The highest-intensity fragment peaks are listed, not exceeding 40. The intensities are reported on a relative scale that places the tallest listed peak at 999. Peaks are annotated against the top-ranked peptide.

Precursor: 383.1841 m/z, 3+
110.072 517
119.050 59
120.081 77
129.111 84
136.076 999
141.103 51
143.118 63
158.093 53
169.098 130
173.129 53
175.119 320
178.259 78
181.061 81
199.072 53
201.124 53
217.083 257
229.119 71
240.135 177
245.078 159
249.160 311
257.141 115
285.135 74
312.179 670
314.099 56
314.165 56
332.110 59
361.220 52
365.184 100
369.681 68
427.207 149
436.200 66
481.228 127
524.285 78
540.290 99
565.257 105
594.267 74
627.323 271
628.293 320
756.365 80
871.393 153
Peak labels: {"y1 +R": 175.119, "y2 +H": 312.179, "y3 +D": 427.207, "y4 +L": 540.290, "y5 +S": 627.323, "y5++": 314.165, "y6 +E": 756.365, "y7 +D": 871.393, "y7++": 436.200, "y1-NH3": 158.093, "y6-H2O++": 369.681, "a2": 249.160, "internal SL-CO": 173.129, "internal ES-H2O": 199.072, "internal SL": 201.124, "internal ES": 217.083, "internal ID": 229.119, "internal DE": 245.078, "internal DES-H2O": 314.099, "internal DES": 332.110, "Imm-H": 110.072, "Imm-Y": 136.076}
Best candidate: YIDESLDHR
Confidence: near certain, 99%
Lower-ranked matches: n/a
Mods: none
Theoretical neutral mass: 1146.5306 Da
Intensity explained: 71%
Cleavages seen: 7 of 8
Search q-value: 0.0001
Species: Rhizobium etli
Observed mass: 1146.530 Da
Residues the ladder does not order: Y1-I2

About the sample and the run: The sample is from Rhizobium etli CFN 42. The sample: strain: CFN42; material: free-living cells; setting: free-living culture; time: 6 h growth; medium: minimal medium with ammonium chloride and succinate. Proteins were proteolysed with trypsin. Fragmentation: HCD; instrument: LTQ.